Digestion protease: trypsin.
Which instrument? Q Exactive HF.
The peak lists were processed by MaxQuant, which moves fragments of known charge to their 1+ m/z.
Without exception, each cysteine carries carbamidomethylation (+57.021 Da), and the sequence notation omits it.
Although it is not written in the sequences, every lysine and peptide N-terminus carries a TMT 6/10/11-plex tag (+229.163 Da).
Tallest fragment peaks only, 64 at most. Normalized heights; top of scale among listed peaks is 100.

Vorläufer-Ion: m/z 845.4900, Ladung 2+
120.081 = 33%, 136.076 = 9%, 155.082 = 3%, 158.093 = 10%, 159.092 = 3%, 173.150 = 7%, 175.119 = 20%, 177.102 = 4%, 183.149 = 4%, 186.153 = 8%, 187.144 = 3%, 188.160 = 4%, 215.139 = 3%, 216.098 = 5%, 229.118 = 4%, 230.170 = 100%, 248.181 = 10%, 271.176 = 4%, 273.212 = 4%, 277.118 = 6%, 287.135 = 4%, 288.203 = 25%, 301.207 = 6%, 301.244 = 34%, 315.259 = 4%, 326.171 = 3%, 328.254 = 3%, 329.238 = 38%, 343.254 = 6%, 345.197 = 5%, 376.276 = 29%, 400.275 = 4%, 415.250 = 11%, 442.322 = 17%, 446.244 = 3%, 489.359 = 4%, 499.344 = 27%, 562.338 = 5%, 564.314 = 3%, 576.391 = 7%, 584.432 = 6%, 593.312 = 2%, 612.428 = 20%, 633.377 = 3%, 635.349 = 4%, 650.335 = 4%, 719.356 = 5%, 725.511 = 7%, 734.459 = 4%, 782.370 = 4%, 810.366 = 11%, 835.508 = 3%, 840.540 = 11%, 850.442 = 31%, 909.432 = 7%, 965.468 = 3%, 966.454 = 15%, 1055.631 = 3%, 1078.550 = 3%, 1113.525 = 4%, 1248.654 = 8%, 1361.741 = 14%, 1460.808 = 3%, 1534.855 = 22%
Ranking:
1. VLGIIDTNAFEIR (high)
Formula: C74[13C]4H129N18[15N]O22 | Calculated mass: 1688.9664 Da | Bond coverage: 10 of 12 | Residues the ladder does not order: T7-N8, F10-E11
What each peak is:
120.081 = 33% = Imm-F, 136.076 = 9% = ?, 155.082 = 3% = ?, 158.093 = 10% = y1-NH3, 159.092 = 3% = ?, 173.150 = 7% = ?, 175.119 = 20% = y1, 177.102 = 4% = ?, 183.149 = 4% = ?, 186.153 = 8% = ?, 187.144 = 3% = ?, 188.160 = 4% = ?, 215.139 = 3% = ?, 216.098 = 5% = int(TN), 229.118 = 4% = int(ID), 230.170 = 100% = tag ion, 248.181 = 10% = ?, 271.176 = 4% = y2-NH3, 273.212 = 4% = ?, 277.118 = 6% = int(FE), 287.135 = 4% = int(TNA), 288.203 = 25% = y2, 301.207 = 6% = ?, 301.244 = 34% = a1, 315.259 = 4% = ?, 326.171 = 3% = ?, 328.254 = 3% = ?, 329.238 = 38% = b1, 343.254 = 6% = ?, 345.197 = 5% = ?, 376.276 = 29% = ?, 400.275 = 4% = ?, 415.250 = 11% = ?, 442.322 = 17% = b2, 446.244 = 3% = ?, 489.359 = 4% = ?, 499.344 = 27% = b3, 562.338 = 5% = ?, 564.314 = 3% = y4, 576.391 = 7% = ?, 584.432 = 6% = a4, 593.312 = 2% = ?, 612.428 = 20% = b4, 633.377 = 3% = ?, 635.349 = 4% = y5, 650.335 = 4% = ?, 719.356 = 5% = ?, 725.511 = 7% = b5, 734.459 = 4% = ?, 782.370 = 4% = ?, 810.366 = 11% = ?, 835.508 = 3% = ?, 840.540 = 11% = b6, 850.442 = 31% = y7, 909.432 = 7% = ?, 965.468 = 3% = y8, 966.454 = 15% = ?, 1055.631 = 3% = b8, 1078.550 = 3% = y9, 1113.525 = 4% = ?, 1248.654 = 8% = y11, 1361.741 = 14% = y12, 1460.808 = 3% = ?, 1534.855 = 22% = ?